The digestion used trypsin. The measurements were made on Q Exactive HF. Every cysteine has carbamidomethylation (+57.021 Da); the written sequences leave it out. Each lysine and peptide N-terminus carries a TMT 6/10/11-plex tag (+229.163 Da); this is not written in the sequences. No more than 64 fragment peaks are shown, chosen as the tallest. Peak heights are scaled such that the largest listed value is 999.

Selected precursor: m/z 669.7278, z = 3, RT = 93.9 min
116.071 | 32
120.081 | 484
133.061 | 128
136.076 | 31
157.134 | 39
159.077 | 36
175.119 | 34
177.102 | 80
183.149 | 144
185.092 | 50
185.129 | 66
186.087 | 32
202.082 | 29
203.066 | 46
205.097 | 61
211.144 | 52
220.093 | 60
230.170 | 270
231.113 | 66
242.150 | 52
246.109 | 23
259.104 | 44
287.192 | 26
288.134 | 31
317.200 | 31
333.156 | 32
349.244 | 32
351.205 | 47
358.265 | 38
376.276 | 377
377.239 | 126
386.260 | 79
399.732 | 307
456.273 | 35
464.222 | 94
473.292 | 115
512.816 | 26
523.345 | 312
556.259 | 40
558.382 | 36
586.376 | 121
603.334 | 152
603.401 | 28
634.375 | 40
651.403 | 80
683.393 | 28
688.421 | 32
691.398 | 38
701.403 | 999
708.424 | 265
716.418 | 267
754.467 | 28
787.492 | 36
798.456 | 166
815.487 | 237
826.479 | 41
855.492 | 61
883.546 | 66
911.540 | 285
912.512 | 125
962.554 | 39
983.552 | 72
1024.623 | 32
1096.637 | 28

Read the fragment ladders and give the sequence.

In neutral form, the 3+ precursor at m/z 669.7278 has a mass of 2006.162 Da.

y ladder, starting at 19.018 for water plus a proton, read from the C-terminus:
y1 376.276: +357.258 = K(+229.16)
y2 523.345: +147.069 = F
y3 651.403: +128.058 = Q
y4 708.424: +57.021 = G
y5 855.492: +147.068 = F
y6 912.512: +57.020 = G
y7 983.552: +71.040 = A
y8 1096.637: +113.085 = L/I
The last y ion falls 910.53 short of MH+, which corresponds to an unresolved gap

b series | from N-terminus | start H+ (1.007):
b1 287.192: +286.185 = G with the terminal +229.16
b2 386.260: +99.068 = V
b3 473.292: +87.032 = S
b4 586.376: +113.084 = L/I
b5 701.403: +115.027 = D
b6 798.456: +97.053 = P
b7 911.540: +113.084 = L/I
b8 1024.623: +113.083 = L/I

GVSLDPILAGFGQFK, calculated mass 2006.161 Da, is the peptide that was matched. Note that the steps do not separate L from I.

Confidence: firm
Explained peaks: 701.40 [b5], 120.08 [imm. F], 376.28 [y1], 523.35 [y2], 911.54 [b7], 230.17 [intact tag], 708.42 [y4], 798.46 [b6], 183.15 [internal-PI-CO], 912.51 [y6], 586.38 [b4], 473.29 [b3], 177.10 [internal-GF-CO], 651.40 [y3], 386.26 [b2], 983.55 [y7], 185.13 [internal-LA], 883.55 [a7], 205.10 [internal-GF], 855.49 [y5], 211.14 [internal-PI], 242.15 [internal-LAG], 634.38 [y3-NH3], 157.13 [internal-LA-CO], 691.40 [y4-NH3], 358.27 [a2], 558.38 [a4], 333.16 [internal-FGQ], 1024.62 [b8], 186.09 [internal-GQ], 1096.64 [y8], 683.39 [b5-H2O], 287.19 [b1]
Further peaks fit a co-eluting peptide: FPELVFTGSN, charge 2, m/z 670.36; its peaks: 133.06 [y1], 220.09 [y2], 603.33 [b3], 716.42 [b4], 815.49 [b5], 962.55 [b6]